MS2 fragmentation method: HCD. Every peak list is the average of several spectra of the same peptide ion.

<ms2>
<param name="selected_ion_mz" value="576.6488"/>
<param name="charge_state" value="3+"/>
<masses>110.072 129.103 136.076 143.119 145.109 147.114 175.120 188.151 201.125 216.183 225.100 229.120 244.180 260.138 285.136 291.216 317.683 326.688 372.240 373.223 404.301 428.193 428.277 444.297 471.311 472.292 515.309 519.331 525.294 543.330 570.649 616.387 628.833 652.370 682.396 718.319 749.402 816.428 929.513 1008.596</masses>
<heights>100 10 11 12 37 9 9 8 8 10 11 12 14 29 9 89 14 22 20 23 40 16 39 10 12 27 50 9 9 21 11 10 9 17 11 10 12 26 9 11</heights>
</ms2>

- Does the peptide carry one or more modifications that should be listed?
  Yes, it carries an iTRAQ 4-plex tag on the N-terminus and an iTRAQ 4-plex tag on K13.

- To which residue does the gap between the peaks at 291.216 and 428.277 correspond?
  A residue mass of 137.059, that of histidine (H), matches the observed gap of 137.061.

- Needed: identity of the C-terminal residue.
  That is lysine (K).

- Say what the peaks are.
  291.216 y1 +K(+144.10) | 428.277 y2 +H | 515.309 y3 +S | 652.370 y4 +H | 326.688 y4++ | 628.833 y10++ | 260.138 b1 +(+144.10)-D | 373.223 b2 +L | 472.292 b3 +V | 543.330 b4 +A | 816.428 b7 +SEG | 929.513 b8 +L | 317.683 y4-H2O++ | 444.297 a3 | 570.649 p-H2O+++ | 225.100 internal-HS | 285.136 internal-FH | 110.072 H immonium | 145.109 tag ion

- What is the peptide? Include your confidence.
  1) (+144.10)-DLVASEGLFHSHK(+144.10), probability 0.99

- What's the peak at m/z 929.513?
  Peak m/z 929.513 -> b8: the first 8 residues (DLVASEGL), charge 1+.

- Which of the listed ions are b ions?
  b1, b2, b3, b4, b7 and b8.